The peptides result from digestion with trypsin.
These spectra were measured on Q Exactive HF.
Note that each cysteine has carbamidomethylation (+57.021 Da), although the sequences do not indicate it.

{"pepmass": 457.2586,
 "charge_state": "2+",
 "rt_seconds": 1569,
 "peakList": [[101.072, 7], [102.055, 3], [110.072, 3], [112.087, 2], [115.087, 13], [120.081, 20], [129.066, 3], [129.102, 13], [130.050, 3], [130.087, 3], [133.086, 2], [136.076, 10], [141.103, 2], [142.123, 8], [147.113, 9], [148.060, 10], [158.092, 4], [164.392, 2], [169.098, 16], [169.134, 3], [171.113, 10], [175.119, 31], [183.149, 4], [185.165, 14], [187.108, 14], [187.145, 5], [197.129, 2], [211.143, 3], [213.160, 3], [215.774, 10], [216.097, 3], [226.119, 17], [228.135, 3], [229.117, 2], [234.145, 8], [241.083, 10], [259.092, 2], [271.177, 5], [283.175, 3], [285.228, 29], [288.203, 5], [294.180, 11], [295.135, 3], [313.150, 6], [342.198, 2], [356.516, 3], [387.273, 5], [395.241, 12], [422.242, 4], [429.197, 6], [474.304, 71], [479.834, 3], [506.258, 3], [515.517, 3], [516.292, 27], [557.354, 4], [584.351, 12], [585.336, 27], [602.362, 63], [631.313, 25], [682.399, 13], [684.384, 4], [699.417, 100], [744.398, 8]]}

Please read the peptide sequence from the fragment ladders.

The 2+ precursor at m/z 457.2586 corresponds to a neutral mass of 912.503 Da.

y series, read from the C-terminus, starting from water plus a proton (19.018):
y1 175.119: +156.101 = R
y2 288.203: +113.084 = L/I
y3 387.273: +99.070 = V
y4 474.304: +87.031 = S
y5 602.362: +128.058 = Q
y6 699.417: +97.055 = P
From the last y ion up to MH+: 214.09 = a gap that fits D + V (order open)

Together the steps give <gap 214.09>PQSVLR, with each open stretch written as its mass. Leu and Ile weigh the same, so both are written L.

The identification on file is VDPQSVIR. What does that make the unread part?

214.09 = VD (calculated 214.095)
Calculated mass 912.503 Da; observed 912.503 Da.

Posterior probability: 0.99
Peak identities:
- 175.119: y1
- 288.203: y2
- 387.273: y3
- 474.304: y4
- 602.362: y5
- 699.417: y6
- 158.092: y1-NH3
- 271.177: y2-NH3
- 584.351: y5-H2O
- 585.336: y5-NH3
- 187.108: a2
- 185.165: int. VI-CO
- 213.160: int. VI
- 216.097: int. QS
- 226.119: int. PQ
- 313.150: int. PQS
- 101.072: Imm-Q
- 112.087: Imm-R-NH3